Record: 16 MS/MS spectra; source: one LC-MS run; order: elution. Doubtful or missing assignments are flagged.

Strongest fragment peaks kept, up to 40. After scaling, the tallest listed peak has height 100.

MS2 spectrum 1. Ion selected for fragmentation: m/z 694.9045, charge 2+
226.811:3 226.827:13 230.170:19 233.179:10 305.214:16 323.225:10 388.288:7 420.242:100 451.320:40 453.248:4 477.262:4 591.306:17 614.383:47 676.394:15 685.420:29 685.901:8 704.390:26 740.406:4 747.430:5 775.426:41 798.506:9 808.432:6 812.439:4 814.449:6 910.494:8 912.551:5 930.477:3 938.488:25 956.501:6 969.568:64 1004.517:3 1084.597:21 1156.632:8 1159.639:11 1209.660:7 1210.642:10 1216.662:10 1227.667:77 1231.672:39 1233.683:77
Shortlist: {"(+304.21)-N(+0.98)GNLAYK(+304.21)": 0.99}
Marked peaks:
b1: 420.242
y6: 969.568
y2: 614.383
b5: 775.426
y1: 451.320
y3: 685.420
b4: 704.390
b6: 938.488
b3: 591.306
tag ion: 305.214
a4: 676.394
y4: 798.506
a6: 910.494
precursor-H2O^2+: 685.901
a5: 747.430
y5: 912.551
b2: 477.262

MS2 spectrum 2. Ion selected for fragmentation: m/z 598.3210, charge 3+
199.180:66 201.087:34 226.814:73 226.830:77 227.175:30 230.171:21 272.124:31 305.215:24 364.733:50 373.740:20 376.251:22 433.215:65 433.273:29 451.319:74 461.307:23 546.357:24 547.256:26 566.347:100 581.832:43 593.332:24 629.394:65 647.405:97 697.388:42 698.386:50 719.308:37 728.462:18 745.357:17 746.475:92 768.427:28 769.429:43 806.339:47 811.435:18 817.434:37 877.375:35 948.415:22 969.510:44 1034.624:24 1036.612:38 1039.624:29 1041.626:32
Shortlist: {"(+304.21)-AGITVVAASGNN(+0.98)GSNR": 0.70, "(+304.21)-AGITVVAASGN(+0.98)NGSNR": 0.25}
The fragments leave the site open.
Marked peaks (top candidate):
b4: 647.405
b5: 746.475
y4: 433.215
b4-H2O: 629.394
y8: 806.339
y7: 719.308
y9: 877.375
b2: 433.273
b3: 546.357
tag ion: 305.215
y10: 948.415
b1: 376.251
b5-H2O: 728.462

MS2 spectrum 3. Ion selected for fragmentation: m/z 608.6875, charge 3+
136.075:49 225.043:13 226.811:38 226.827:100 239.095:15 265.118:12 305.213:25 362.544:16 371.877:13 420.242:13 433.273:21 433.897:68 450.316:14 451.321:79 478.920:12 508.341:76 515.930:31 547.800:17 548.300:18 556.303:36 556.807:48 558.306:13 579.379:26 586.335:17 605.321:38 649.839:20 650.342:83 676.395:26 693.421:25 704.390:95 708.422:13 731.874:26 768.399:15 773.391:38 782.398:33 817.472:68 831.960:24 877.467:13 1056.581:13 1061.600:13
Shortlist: {"(+304.21)-QN(+0.98)GVLISNGQGK(+304.21)": 0.98}
Marked peaks:
b4: 704.390
y1: 451.321
y2: 508.341
b5: 817.472
b3: 605.321
y4-NH3: 676.395
tag ion: 305.213
y4: 693.421
b1: 433.273
b2: 548.300
y6-NH3: 877.467

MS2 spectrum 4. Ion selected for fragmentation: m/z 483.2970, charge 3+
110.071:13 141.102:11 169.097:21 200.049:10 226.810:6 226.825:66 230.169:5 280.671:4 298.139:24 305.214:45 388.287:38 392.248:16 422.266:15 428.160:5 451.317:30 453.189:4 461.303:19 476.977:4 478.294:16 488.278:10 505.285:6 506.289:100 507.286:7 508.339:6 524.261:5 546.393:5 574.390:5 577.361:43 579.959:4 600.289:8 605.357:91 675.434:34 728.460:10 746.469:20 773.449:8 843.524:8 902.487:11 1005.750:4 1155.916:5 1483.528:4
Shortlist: no confident match

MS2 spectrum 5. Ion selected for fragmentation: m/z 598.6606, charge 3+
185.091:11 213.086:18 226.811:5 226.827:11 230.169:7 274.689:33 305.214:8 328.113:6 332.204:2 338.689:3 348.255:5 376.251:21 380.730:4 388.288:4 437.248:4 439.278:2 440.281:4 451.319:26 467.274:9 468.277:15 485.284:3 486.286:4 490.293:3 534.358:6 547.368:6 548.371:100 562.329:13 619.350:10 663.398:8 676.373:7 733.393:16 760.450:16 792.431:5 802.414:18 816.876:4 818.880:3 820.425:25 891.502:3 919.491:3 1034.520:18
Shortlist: {"(+304.21)-AWGGGSVDPDPK(+304.21)": 0.99}
Marked peaks:
y2: 548.371
y2^2+: 274.689
y1: 451.319
b6: 820.425
b1: 376.251
int(DP): 213.086
b8: 1034.520
b6-H2O: 802.414
b5: 733.393
y4: 760.450
b2: 562.329
int(DP-CO): 185.091
b3: 619.350
tag ion: 305.214
y3: 663.398
b4: 676.373
int(DPD): 328.113
a6: 792.431
a1: 348.255
y4^2+: 380.730
b7: 919.491
a7: 891.502
y3^2+: 332.204

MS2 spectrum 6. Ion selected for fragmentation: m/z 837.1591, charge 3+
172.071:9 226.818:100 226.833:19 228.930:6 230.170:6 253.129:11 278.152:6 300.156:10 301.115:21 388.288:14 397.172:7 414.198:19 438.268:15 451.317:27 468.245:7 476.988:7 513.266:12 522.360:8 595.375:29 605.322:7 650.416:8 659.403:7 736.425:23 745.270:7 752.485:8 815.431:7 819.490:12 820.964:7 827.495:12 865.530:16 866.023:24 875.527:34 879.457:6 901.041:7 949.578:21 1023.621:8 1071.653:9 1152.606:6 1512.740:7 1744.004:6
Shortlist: {"NGELVVPAPEK(+304.21)PVPQGAAK(+304.21)": 0.99}
Marked peaks:
y6: 875.527
y1: 451.317
b3: 301.115
y13^2+: 949.578
b4: 414.198
y11^2+: 865.530
y6^2+: 438.268
int(PAPEK(+304.21)): 827.495
b5: 513.266
int(GEL): 300.156
b2: 172.071
y8: 1071.653
y2: 522.360
y4: 650.416
y9^2+: 752.485
y12^2+: 901.041
int(PEK(+304.21)): 659.403
b4-NH3: 397.172

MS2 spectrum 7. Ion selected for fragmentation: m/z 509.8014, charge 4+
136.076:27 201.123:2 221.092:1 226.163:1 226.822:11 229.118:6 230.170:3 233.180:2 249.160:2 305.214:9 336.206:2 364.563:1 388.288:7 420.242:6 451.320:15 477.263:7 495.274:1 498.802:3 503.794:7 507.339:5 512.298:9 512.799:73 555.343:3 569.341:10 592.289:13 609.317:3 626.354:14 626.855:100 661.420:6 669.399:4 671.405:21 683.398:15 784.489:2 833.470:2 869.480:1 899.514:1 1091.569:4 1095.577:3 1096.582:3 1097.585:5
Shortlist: {"(+304.21)-DGN(+0.98)K(+304.21)LDLYGK(+304.21)": 0.99}
Marked peaks:
b6^2+: 626.855
b4^2+: 512.799
Y immonium: 136.076
y3: 671.405
b7^2+: 683.398
y1: 451.320
b3: 592.289
b5^2+: 569.341
tag ion: 305.214
b4-H2O^2+: 503.794
b2: 477.263
b1: 420.242
int(LD): 229.118
int(N(+0.98)K(+304.21)L): 661.420
y4: 784.489
y3^2+: 336.206
int(LD-CO): 201.123
y1^2+: 226.163
y5: 899.514
int(YG): 221.092

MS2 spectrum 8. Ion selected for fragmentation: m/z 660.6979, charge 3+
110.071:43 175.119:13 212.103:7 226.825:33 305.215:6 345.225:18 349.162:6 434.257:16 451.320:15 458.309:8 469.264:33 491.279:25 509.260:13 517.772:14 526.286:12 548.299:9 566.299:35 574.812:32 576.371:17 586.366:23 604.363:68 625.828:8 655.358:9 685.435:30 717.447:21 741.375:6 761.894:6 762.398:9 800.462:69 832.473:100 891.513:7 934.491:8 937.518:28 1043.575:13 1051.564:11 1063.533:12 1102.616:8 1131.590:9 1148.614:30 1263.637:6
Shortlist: {"(+304.21)-EGLIDPNHS(+27.99)VQIGIR": 0.90}
Marked peaks:
b5: 832.473
y7: 800.462
b3: 604.363
H immonium: 110.071
y10-NH3^2+: 566.299
y8^2+: 469.264
y10^2+: 574.812
y6: 685.435
y10: 1148.614
y8: 937.518
b2: 491.279
y5: 586.366
b4: 717.447
y3: 345.225
a3: 576.371
b1: 434.257
y9-NH3^2+: 517.772
y1: 175.119
b7: 1043.575
y9^2+: 526.286
y9: 1051.564
y10-NH3: 1131.590
b11^2+ isotope: 762.398
y4: 458.309
int(PN): 212.103
y11: 1263.637
b11^2+: 761.894
tag ion: 305.215
int(PNH): 349.162

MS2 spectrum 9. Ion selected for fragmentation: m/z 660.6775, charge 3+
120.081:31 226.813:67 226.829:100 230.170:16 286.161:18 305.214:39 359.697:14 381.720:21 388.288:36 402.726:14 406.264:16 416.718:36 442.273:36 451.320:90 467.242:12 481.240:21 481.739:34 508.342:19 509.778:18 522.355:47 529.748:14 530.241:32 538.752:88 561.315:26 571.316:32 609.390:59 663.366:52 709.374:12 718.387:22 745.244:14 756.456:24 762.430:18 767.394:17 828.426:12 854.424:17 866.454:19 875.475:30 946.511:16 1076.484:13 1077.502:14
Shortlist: {"(+304.21)-HEFNEDFFSAK(+304.21) at M+1": 0.99}
Marked peaks:
y1: 451.320
b6^2+: 538.752
y3: 609.390
y2: 522.355
tag ion: 305.214
b4^2+: 416.718
b1: 442.273
b5^2+ isotope: 481.739
b6-NH3^2+: 530.241
b2: 571.316
F immonium: 120.081
y4: 756.456
b3: 718.387
b5^2+: 481.240
y6^2+: 509.778
b2^2+: 286.161
b3^2+: 359.697
b6-H2O^2+: 529.748

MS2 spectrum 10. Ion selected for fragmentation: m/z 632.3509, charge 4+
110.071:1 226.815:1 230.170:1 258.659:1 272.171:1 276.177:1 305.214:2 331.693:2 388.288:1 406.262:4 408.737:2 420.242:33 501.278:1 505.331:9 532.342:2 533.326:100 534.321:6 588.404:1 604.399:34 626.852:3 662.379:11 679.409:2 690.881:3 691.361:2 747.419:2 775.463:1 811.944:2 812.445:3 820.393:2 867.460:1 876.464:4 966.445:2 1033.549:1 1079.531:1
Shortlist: {"(+304.21)-TQQIEELQK(+304.21)EW(+3.99)TQPR": 0.90}
Marked peaks:
b3: 662.379
b2: 534.321
b1: 406.262
y11^2+: 876.464
y8^2+: 690.881
y7^2+: 626.852
y10^2+ isotope: 812.445
tag ion: 305.214
y10^2+: 811.944
y9^2+: 747.419
y6: 820.393
y4: 501.278
b4: 775.463
y11-H2O^2+: 867.460
y2: 272.171
b6: 1033.549

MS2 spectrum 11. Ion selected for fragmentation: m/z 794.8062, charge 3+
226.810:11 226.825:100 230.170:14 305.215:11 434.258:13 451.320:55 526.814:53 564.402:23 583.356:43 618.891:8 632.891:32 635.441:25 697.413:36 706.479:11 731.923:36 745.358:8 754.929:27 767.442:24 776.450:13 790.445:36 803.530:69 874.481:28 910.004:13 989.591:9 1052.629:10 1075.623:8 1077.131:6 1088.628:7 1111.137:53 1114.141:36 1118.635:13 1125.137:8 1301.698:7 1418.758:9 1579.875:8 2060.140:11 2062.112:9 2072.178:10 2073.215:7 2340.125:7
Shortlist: {"(+304.21)-EAK(+304.21)DLVES(+27.99)APAALK(+304.21)": 0.90}
Marked peaks:
y5: 803.530
y1: 451.320
b4^2+: 526.814
b5^2+: 583.356
b7^2+: 697.413
b9^2+: 790.445
b6^2+: 632.891
b11^2+: 874.481
b8^2+: 754.929
y3: 635.441
y2: 564.402
y8: 1118.635
b1: 434.258
b12^2+: 910.004
tag ion: 305.215
y4: 706.479
b4: 1052.629
y7: 989.591
b9: 1579.875

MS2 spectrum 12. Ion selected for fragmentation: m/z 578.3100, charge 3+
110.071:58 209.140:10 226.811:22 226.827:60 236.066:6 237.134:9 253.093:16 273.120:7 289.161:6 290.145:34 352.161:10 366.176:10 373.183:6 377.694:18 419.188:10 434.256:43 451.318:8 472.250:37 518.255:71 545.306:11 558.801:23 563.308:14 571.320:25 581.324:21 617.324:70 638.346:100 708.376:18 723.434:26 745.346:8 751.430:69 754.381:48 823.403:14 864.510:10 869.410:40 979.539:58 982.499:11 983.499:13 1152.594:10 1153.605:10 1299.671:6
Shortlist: {"(+304.21)-EFGLLDHVVES(+27.99)R": 0.45, "(+304.21)-EFGLIDHVVES(+27.99)R": 0.45}
I/L variants: identical fragment masses.
Marked peaks (top candidate):
b3: 638.346
y4: 518.255
y5: 617.324
b4: 751.430
H immonium: 110.071
b6: 979.539
y6: 754.381
b1: 434.256
y7: 869.410
y2: 290.145
a4: 723.434
b7^2+: 558.801
b2: 581.324
y6^2+: 377.694
int(DH): 253.093
b2-H2O: 563.308
y8 isotope: 983.499
y8: 982.499
y10 isotope: 1153.605
y3: 419.188
b5: 864.510
int(LDH): 366.176
int(DHV): 352.161
y10: 1152.594
int(HV-CO): 209.140
int(HV): 237.134
y2-NH3: 273.120
y11: 1299.671

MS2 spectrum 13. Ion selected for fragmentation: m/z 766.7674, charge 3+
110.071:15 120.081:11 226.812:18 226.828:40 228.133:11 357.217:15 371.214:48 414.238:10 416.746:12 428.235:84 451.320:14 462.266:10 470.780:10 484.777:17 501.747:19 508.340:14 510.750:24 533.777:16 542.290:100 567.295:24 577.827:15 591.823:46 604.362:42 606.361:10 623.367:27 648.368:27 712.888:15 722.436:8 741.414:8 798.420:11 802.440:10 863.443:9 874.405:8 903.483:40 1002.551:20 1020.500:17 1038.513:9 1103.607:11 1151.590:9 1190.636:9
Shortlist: {"(+304.21)-AMVEDSTLVVVQVN(+0.98)GK(+304.21)": 0.90}
Marked peaks:
y3: 623.367
b7-H2O: 1020.500
y1: 451.320
y2: 508.340
b3: 606.361
b7: 1038.513
b8: 1151.590
y4: 722.436

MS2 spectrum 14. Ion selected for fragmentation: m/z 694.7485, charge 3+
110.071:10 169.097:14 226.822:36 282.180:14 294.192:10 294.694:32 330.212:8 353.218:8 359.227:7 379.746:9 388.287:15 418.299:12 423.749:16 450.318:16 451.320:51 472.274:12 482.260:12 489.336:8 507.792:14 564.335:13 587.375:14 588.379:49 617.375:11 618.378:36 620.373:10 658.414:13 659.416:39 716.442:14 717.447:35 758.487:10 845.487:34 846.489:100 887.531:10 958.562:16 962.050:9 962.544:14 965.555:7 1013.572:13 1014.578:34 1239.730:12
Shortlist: {"(+304.21)-EAIVERDEVGARK(+304.21) at M+2": 0.25}
Marked peaks:
b5: 846.489
y1: 451.320
b3: 618.378
b4: 717.447

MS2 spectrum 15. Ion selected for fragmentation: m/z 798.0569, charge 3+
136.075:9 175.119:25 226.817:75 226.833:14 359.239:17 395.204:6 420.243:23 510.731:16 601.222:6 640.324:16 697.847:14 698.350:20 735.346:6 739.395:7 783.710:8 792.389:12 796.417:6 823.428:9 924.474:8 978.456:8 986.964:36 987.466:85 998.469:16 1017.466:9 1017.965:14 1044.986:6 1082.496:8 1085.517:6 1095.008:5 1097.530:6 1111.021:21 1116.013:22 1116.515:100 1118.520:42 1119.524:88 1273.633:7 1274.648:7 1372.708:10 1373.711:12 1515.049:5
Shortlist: {"(+304.21)-DYGVGSDVYSVTSFTELAR and a sodium ion in place of a proton (+21.982 Da), position not fixed by the fragments": 0.90}
Marked peaks:
b8: 1119.524
y18^2+ isotope: 987.466
y18^2+: 986.964
y1: 175.119
b1: 420.243
y3: 359.239
b3: 640.324
y12 isotope: 1373.711
y12: 1372.708
y7: 823.428
Y immonium: 136.075
y8: 924.474
y18-NH3^2+: 978.456
b4: 739.395
y11: 1273.633
b5: 796.417

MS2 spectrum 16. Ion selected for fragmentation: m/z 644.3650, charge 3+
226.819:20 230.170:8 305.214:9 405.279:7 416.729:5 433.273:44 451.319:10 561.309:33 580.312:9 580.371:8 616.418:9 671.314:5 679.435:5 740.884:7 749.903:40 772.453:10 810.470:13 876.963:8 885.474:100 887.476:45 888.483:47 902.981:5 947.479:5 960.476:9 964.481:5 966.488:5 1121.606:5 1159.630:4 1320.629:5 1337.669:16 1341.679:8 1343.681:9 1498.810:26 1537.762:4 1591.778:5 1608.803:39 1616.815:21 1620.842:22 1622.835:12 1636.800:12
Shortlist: {"(+304.21)-QPLELVDMVEK(+304.21) with a sodium ion in place of a proton (+21.982 Da) (unlocalised)": 0.90}
Marked peaks:
b1: 433.273
y10^2+: 749.903
y10: 1498.810
y4: 810.470
y1: 451.319
b4: 772.453
y7^2+: 580.312
tag ion: 305.214
y2: 580.371
a1: 405.279
y3: 679.435
b7: 1121.606
y5: 947.479
y7: 1159.630

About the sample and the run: Enzyme: trypsin. Run on Orbitrap Fusion Lumos.